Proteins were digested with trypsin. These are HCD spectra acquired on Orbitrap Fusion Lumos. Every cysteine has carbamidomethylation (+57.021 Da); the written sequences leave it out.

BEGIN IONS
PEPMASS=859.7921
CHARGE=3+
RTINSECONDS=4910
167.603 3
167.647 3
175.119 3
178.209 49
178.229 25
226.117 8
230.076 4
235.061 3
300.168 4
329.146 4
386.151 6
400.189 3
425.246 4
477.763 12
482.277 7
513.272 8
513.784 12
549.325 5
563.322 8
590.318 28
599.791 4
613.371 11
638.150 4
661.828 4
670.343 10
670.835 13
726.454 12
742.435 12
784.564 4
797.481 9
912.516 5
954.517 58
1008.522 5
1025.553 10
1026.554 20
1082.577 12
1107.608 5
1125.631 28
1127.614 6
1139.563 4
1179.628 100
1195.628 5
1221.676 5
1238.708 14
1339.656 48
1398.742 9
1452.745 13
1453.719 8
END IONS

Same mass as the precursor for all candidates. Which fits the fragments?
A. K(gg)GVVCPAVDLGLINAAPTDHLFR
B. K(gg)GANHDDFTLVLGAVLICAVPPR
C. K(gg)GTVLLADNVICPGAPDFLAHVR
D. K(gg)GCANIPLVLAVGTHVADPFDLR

(C)
Ion matches (b and y): 2 for A, 2 for B, 24 for C and 2 for D.

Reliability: 99%
Peak labels: 175.119 (y1), 226.117 (int. PGA), 230.076 (int. DN), 300.168 (b2), 329.146 (int. DNV), 386.151 (int. CPGA), 477.763 (y8++), 482.277 (y4), 513.272 (y9++), 513.784 (b9++), 563.322 (b10++), 590.318 (y11++), 613.371 (b5), 661.828 (y12-NH3++), 670.343 (y12++), 726.454 (b6), 742.435 (y6), 797.481 (b7), 912.516 (b8), 954.517 (y8), 1008.522 (y9-NH3), 1025.553 (y9), 1026.554 (b9), 1082.577 (y10), 1107.608 (b10-H2O), 1125.631 (b10), 1179.628 (y11), 1221.676 (b11-NH3), 1238.708 (b11), 1339.656 (y12), 1398.742 (b12), 1452.745 (y13)